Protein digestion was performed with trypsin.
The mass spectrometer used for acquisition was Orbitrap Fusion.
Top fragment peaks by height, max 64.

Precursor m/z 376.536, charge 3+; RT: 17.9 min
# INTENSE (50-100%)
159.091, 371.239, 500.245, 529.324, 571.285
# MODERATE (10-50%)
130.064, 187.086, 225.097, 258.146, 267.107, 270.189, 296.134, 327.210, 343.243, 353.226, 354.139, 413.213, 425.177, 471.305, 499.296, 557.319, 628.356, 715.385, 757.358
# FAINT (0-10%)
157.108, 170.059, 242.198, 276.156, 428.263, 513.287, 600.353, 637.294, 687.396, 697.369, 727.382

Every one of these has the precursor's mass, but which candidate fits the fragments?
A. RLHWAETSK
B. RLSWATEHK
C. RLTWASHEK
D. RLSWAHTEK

Answer: C

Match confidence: 99%
Ions assigned:
159.091: W immonium
225.097: internal SH
242.198: a2
258.146: y2-H2O
267.107: internal HE
270.189: b2
276.156: y2
296.134: internal ASH
343.243: a3
353.226: b3-H2O
354.139: internal SHE
371.239: b3
413.213: y3
425.177: internal ASHE
500.245: y4
529.324: a4
557.319: b4
571.285: y5
628.356: b5
687.396: a6
697.369: b6-H2O
715.385: b6
757.358: y6